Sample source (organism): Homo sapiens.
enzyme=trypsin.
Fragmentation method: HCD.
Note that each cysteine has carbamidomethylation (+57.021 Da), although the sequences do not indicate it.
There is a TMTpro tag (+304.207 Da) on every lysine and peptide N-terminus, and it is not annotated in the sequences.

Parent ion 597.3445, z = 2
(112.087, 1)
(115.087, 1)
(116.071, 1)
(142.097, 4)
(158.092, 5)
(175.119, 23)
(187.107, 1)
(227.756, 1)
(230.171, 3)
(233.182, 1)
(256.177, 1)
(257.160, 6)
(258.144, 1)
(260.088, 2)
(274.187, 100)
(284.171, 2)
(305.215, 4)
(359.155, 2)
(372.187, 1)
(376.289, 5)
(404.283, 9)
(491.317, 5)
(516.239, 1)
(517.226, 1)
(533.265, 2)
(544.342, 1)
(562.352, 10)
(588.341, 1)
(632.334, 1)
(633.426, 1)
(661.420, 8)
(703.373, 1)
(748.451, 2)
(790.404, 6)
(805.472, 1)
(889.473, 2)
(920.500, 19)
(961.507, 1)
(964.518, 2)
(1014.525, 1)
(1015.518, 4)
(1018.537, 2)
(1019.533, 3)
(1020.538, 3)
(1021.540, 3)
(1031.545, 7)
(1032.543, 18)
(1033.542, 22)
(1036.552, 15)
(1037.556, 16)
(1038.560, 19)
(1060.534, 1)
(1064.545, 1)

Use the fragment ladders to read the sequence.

Given a precursor m/z of 597.3445 and a charge of 2+, the neutral mass equals 1192.674 Da.

Beginning at water plus a proton (19.018), read the y ions from the C-terminus:
y1 175.119: +156.101 = R
y2 274.187: +99.068 = V
y 533.265: +259.078 = a gap (residues unknown)
y 632.334: +99.069 = V
y 703.373: +71.039 = A
y 790.404: +87.031 = S
Last y ion to MH+: 403.28 = V with the terminal +304.21

Reading the b ions from the N-terminus, with a proton (1.007) as the start:
b1 404.283: +403.276 = V with the terminal +304.21
b2 491.317: +87.034 = S
b3 562.352: +71.035 = A
b4 661.420: +99.068 = V
b5 748.451: +87.031 = S
b6 805.472: +57.021 = G
b7 920.500: +115.028 = D
From the last b ion up to MH+ less water: 255.17 = possibly R + V

For the matched peptide, VSAVSGDVR, the calculated mass is 1192.674 Da.

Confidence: high, 99%
Ion assignments:
immonium R-17 112.087
y1-17 158.092
y1 175.119
internal-VS 187.107
y2-18 256.177
y2-17 257.160
internal-SAV 258.144
internal-SGD 260.088
y2 274.187
cleaved tag 305.215
internal-VSGD 359.155
y3-17 372.187
a1 376.289
b1 404.283
b2 491.317
y5-17 516.239
y5 533.265
b3-18 544.342
b3 562.352
precursor-18^2+ 588.341
y6 632.334
a4 633.426
b4 661.420
y7 703.373
b5 748.451
y8 790.404
b6 805.472
b7 920.500